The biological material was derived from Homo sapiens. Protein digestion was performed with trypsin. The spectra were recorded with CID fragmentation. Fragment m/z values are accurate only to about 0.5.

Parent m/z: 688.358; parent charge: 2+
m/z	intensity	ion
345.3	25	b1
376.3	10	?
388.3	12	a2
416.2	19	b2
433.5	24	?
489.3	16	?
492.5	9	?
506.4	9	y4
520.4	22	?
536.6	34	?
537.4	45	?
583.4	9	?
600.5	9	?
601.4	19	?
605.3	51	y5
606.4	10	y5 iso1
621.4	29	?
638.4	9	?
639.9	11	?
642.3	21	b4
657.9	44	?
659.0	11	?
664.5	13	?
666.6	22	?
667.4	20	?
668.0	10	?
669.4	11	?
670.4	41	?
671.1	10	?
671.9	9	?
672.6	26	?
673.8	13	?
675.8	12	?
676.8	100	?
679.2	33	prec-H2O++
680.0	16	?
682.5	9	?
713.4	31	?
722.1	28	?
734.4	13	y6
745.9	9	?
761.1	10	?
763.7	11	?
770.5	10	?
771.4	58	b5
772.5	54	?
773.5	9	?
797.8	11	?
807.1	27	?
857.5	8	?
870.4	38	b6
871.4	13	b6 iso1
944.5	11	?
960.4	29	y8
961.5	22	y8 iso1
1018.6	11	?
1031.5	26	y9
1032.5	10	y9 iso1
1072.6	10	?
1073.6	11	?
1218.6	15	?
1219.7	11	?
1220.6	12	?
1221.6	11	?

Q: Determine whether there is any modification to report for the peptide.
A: Yes. Modification entry: a TMT 6/10/11-plex tag on the N-terminus.

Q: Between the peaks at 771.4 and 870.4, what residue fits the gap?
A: gap=99.0; residue=valine (V); residue mass=99.1

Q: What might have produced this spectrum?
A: (+229.16)-DAPEEVPSFR [0.99]